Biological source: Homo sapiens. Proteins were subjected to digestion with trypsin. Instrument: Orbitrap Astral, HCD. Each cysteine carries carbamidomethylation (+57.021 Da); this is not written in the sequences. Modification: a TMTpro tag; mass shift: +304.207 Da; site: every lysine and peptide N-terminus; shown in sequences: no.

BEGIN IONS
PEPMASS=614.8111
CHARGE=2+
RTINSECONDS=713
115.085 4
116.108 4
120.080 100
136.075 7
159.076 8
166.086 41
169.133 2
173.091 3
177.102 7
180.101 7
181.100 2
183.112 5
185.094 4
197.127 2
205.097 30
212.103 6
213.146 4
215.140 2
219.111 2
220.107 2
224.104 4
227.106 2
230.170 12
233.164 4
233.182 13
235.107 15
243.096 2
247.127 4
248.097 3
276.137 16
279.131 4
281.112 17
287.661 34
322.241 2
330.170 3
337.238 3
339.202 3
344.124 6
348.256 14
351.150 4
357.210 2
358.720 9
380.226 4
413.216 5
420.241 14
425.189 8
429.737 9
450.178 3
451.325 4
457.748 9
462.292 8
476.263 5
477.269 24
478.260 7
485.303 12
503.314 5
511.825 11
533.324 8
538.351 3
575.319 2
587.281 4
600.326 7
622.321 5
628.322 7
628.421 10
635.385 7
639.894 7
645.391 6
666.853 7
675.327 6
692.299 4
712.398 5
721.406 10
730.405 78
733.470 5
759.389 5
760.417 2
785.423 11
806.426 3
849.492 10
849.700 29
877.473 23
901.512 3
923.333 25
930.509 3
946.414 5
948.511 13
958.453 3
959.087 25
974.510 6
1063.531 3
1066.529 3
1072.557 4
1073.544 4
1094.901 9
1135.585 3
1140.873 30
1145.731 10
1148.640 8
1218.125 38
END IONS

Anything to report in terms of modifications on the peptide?
No, there is none to report.

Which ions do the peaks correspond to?
166.09: y1+ +F | 281.11: y2+ +D | 420.24: b1+ +D | 477.27: b2+ +G | 730.41: b5+ +PVG | 877.47: b6+ +F | 948.51: b7+ +A | 1063.53: b8+ +D | 712.40: b5-H2O+ | 930.51: b7-H2O+ | 587.28: internal-PVGFAD | 120.08: Imm-F

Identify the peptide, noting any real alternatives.
DGPVGFADF, probability 0.99

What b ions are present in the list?
b1, b2, b5, b6, b7 and b8.

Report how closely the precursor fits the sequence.
Error in ppm: -1.6 (calculated m/z 614.8121).

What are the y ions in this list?
y1 and y2.